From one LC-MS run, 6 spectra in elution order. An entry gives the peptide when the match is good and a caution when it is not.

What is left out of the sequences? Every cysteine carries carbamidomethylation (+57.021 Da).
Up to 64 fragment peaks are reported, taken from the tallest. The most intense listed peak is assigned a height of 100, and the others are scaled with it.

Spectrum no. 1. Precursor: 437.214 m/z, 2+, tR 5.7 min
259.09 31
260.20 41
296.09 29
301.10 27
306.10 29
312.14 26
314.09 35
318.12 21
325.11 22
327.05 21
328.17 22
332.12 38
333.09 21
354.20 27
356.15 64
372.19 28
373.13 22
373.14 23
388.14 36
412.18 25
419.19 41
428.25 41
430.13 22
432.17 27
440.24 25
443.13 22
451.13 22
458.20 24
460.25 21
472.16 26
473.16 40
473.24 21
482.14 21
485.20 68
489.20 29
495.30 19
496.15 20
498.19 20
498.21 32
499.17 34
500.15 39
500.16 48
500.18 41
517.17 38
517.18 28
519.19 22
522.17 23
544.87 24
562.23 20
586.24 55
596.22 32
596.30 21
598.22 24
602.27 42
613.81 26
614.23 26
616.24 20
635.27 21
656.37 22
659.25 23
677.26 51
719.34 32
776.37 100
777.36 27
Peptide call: Q[+0.9840]EPEELK
Probability: 30%
Explained peaks:
259.09 31 b2
260.20 41 y2
296.09 29 none
301.10 27 none
306.10 29 none
312.14 26 none
314.09 35 none
318.12 21 none
325.11 22 none
327.05 21 none
328.17 22 none
332.12 38 none
333.09 21 none
354.20 27 none
356.15 64 none
372.19 28 none
373.13 22 none
373.14 23 none
388.14 36 none
412.18 25 none
419.19 41 none
428.25 41 none
430.13 22 none
432.17 27 none
440.24 25 none
443.13 22 none
451.13 22 none
458.20 24 none
460.25 21 none
472.16 26 none
473.16 40 none
473.24 21 none
482.14 21 none
485.20 68 none
489.20 29 none
495.30 19 none
496.15 20 none
498.19 20 none
498.21 32 none
499.17 34 none
500.15 39 none
500.16 48 none
500.18 41 none
517.17 38 none
517.18 28 none
519.19 22 none
522.17 23 none
544.87 24 none
562.23 20 none
586.24 55 none
596.22 32 b5-H2O
596.30 21 none
598.22 24 none
602.27 42 none
613.81 26 none
614.23 26 b5
616.24 20 none
635.27 21 none
656.37 22 none
659.25 23 none
677.26 51 none
719.34 32 none
776.37 100 none
777.36 27 none

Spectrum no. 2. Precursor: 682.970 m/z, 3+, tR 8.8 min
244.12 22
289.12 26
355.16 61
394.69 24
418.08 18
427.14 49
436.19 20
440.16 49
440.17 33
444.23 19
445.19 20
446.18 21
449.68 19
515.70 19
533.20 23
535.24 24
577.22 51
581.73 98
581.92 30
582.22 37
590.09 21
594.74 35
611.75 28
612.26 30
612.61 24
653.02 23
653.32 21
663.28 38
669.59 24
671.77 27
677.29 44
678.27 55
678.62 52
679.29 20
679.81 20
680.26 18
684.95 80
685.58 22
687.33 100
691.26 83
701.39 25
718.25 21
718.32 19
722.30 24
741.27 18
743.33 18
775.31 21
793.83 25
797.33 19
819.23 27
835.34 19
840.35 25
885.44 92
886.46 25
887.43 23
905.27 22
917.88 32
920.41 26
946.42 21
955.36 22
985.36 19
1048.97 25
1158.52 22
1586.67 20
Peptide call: HACAHNPTGTDPTPEQWK
Probability: 85%
Explained peaks:
244.12 22 none
289.12 26 b5++
355.16 61 int. PEQ
394.69 24 y6++
418.08 18 none
427.14 49 none
436.19 20 b8-H2O++
440.16 49 none
440.17 33 b4
444.23 19 y3-NH3
445.19 20 b8++
446.18 21 none
449.68 19 none
515.70 19 b10-NH3++
533.20 23 none
535.24 24 none
577.22 51 b5
581.73 98 b11++
581.92 30 none
582.22 37 none
590.09 21 none
594.74 35 none
611.75 28 none
612.26 30 none
612.61 24 none
653.02 23 none
653.32 21 none
663.28 38 a6
669.59 24 none
671.77 27 b13-H2O++
677.29 44 parent-NH3+++
678.27 55 none
678.62 52 none
679.29 20 none
679.81 20 none
680.26 18 none
684.95 80 none
685.58 22 none
687.33 100 y5
691.26 83 b6
701.39 25 none
718.25 21 none
718.32 19 none
722.30 24 none
741.27 18 none
743.33 18 none
775.31 21 none
793.83 25 b15++
797.33 19 none
819.23 27 none
835.34 19 none
840.35 25 none
885.44 92 y7
886.46 25 none
887.43 23 none
905.27 22 none
917.88 32 none
920.41 26 none
946.42 21 y17-H2O++
955.36 22 none
985.36 19 none
1048.97 25 none
1158.52 22 y10
1586.67 20 b15

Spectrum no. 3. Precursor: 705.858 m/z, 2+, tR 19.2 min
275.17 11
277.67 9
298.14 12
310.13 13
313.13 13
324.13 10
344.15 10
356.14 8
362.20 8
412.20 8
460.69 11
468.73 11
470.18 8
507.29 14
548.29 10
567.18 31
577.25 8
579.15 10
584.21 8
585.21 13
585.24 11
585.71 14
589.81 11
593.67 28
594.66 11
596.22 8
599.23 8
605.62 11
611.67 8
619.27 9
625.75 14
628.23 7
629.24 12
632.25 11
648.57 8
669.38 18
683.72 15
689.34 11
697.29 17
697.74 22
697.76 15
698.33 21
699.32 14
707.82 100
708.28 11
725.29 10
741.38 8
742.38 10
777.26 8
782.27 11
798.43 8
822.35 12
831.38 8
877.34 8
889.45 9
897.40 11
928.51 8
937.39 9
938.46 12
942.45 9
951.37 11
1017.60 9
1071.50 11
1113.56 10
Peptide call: IRYIPALNCFGS
Probability: 50%
Lower-ranked matches: LSPNRPPLGGSCR - 5%
Explained peaks, assuming the first:
275.17 11 none
277.67 9 none
298.14 12 none
310.13 13 y3
313.13 13 none
324.13 10 none
344.15 10 none
356.14 8 none
362.20 8 none
412.20 8 none
460.69 11 none
468.73 11 none
470.18 8 none
507.29 14 none
548.29 10 none
567.18 31 y5-NH3
577.25 8 none
579.15 10 none
584.21 8 y5
585.21 13 none
585.24 11 none
585.71 14 none
589.81 11 none
593.67 28 none
594.66 11 none
596.22 8 none
599.23 8 none
605.62 11 none
611.67 8 none
619.27 9 none
625.75 14 none
628.23 7 none
629.24 12 none
632.25 11 none
648.57 8 none
669.38 18 none
683.72 15 none
689.34 11 none
697.29 17 y6
697.74 22 none
697.76 15 none
698.33 21 none
699.32 14 none
707.82 100 none
708.28 11 none
725.29 10 none
741.38 8 none
742.38 10 none
777.26 8 none
782.27 11 none
798.43 8 none
822.35 12 none
831.38 8 none
877.34 8 none
889.45 9 none
897.40 11 none
928.51 8 none
937.39 9 none
938.46 12 none
942.45 9 none
951.37 11 none
1017.60 9 none
1071.50 11 none
1113.56 10 none

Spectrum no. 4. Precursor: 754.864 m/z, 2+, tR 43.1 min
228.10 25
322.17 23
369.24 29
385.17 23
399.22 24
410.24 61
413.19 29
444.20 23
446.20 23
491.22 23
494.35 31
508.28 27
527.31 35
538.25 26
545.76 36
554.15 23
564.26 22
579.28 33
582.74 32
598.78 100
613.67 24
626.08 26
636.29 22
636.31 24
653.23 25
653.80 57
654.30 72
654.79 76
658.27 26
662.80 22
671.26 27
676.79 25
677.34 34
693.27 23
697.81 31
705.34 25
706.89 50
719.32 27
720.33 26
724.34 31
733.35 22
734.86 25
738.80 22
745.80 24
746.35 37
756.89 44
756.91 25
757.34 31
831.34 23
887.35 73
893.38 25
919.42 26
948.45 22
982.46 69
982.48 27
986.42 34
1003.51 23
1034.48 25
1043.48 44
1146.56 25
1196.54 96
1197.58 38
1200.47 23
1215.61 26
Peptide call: ALQPIVSEEEWAH
Probability: 99%
Explained peaks:
228.10 25 none
322.17 23 none
369.24 29 none
385.17 23 none
399.22 24 none
410.24 61 b4
413.19 29 y3
444.20 23 none
446.20 23 none
491.22 23 none
494.35 31 none
508.28 27 none
527.31 35 none
538.25 26 none
545.76 36 none
554.15 23 none
564.26 22 none
579.28 33 none
582.74 32 none
598.78 100 y10++
613.67 24 none
626.08 26 none
636.29 22 none
636.31 24 none
653.23 25 none
653.80 57 y11-H2O++
654.30 72 y11-H2O++ M+1
654.79 76 none
658.27 26 none
662.80 22 y11++
671.26 27 y5
676.79 25 none
677.34 34 none
693.27 23 none
697.81 31 none
705.34 25 none
706.89 50 none
719.32 27 none
720.33 26 none
724.34 31 none
733.35 22 none
734.86 25 none
738.80 22 none
745.80 24 none
746.35 37 parent-NH3++
756.89 44 none
756.91 25 none
757.34 31 none
831.34 23 none
887.35 73 y7
893.38 25 none
919.42 26 none
948.45 22 none
982.46 69 none
982.48 27 none
986.42 34 none
1003.51 23 none
1034.48 25 none
1043.48 44 none
1146.56 25 none
1196.54 96 y10
1197.58 38 none
1200.47 23 none
1215.61 26 none

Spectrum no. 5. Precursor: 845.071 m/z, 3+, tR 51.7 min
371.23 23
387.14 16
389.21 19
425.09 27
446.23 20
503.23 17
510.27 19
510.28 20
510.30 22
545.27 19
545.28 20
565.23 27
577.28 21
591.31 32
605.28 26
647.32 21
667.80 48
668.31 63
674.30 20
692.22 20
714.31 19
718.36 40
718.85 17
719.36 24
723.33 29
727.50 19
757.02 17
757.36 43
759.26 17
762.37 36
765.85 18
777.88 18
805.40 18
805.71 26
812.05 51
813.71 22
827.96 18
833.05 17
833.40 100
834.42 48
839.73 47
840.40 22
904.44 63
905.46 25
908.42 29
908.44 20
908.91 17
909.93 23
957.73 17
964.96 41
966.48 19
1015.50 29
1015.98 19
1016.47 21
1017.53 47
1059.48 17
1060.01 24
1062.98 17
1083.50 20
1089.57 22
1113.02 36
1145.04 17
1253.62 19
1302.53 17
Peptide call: VFT[-18.0106]SSTISGGYAEYALAADHTVYK
Probability: 15%
Lower-ranked matches: VFTS[-18.0106]STISGGYAEYALAADHTVYK - 10%; VFTSS[-18.0106]TISGGYAEYALAADHTVYK - 10%; VFTSST[-18.0106]ISGGYAEYALAADHTVYK - 5%
Explained peaks, assuming the first:
371.23 23 none
387.14 16 none
389.21 19 none
425.09 27 none
446.23 20 none
503.23 17 none
510.27 19 none
510.28 20 y4
510.30 22 none
545.27 19 none
545.28 20 none
565.23 27 none
577.28 21 none
591.31 32 none
605.28 26 b6
647.32 21 none
667.80 48 none
668.31 63 none
674.30 20 none
692.22 20 none
714.31 19 none
718.36 40 b7
718.85 17 none
719.36 24 none
723.33 29 none
727.50 19 none
757.02 17 none
757.36 43 none
759.26 17 none
762.37 36 y6
765.85 18 none
777.88 18 none
805.40 18 b8
805.71 26 none
812.05 51 y23+++
813.71 22 none
827.96 18 none
833.05 17 none
833.40 100 y7
834.42 48 none
839.73 47 none
840.40 22 none
904.44 63 y8
905.46 25 none
908.42 29 y17++
908.44 20 none
908.91 17 none
909.93 23 none
957.73 17 none
964.96 41 y18++
966.48 19 none
1015.50 29 y19++
1015.98 19 none
1016.47 21 none
1017.53 47 y9
1059.48 17 none
1060.01 24 none
1062.98 17 b21++
1083.50 20 none
1089.57 22 none
1113.02 36 none
1145.04 17 none
1253.62 19 none
1302.53 17 none

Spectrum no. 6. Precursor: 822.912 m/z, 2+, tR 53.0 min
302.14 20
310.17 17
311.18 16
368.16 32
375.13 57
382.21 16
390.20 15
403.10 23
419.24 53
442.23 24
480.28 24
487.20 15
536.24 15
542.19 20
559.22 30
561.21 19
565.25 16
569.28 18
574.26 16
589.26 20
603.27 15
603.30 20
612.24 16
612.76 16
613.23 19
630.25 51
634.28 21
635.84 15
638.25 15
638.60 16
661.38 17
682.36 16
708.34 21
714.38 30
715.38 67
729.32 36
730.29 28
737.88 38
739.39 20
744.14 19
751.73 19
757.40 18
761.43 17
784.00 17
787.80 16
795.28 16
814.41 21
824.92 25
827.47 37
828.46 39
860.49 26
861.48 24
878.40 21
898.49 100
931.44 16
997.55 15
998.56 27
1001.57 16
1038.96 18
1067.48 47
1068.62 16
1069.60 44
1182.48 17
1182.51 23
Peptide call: MNETTAVALAYGIYK
Probability: 99%
Explained peaks:
302.14 20 none
310.17 17 y2
311.18 16 none
368.16 32 none
375.13 57 b3
382.21 16 none
390.20 15 none
403.10 23 none
419.24 53 none
442.23 24 none
480.28 24 y4
487.20 15 none
536.24 15 none
542.19 20 none
559.22 30 b5-H2O
561.21 19 none
565.25 16 none
569.28 18 none
574.26 16 none
589.26 20 none
603.27 15 none
603.30 20 none
612.24 16 none
612.76 16 none
613.23 19 none
630.25 51 b6-H2O
634.28 21 none
635.84 15 y12++
638.25 15 none
638.60 16 none
661.38 17 none
682.36 16 none
708.34 21 none
714.38 30 y6
715.38 67 none
729.32 36 b7-H2O
730.29 28 b7-NH3
737.88 38 none
739.39 20 none
744.14 19 none
751.73 19 none
757.40 18 y14++
761.43 17 none
784.00 17 none
787.80 16 none
795.28 16 none
814.41 21 parent-NH3++
824.92 25 none
827.47 37 y7
828.46 39 none
860.49 26 none
861.48 24 none
878.40 21 none
898.49 100 y8
931.44 16 b9
997.55 15 y9
998.56 27 none
1001.57 16 none
1038.96 18 none
1067.48 47 none
1068.62 16 y10
1069.60 44 none
1182.48 17 none
1182.51 23 none

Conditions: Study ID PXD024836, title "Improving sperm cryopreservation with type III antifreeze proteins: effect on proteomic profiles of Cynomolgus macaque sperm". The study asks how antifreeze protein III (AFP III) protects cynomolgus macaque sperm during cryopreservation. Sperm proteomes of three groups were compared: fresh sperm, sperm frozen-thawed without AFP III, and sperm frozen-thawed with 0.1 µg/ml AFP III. The sample: organism: Macaca fascicularis; material: sperm. enzyme=trypsin. Instrument | timsTOF Pro.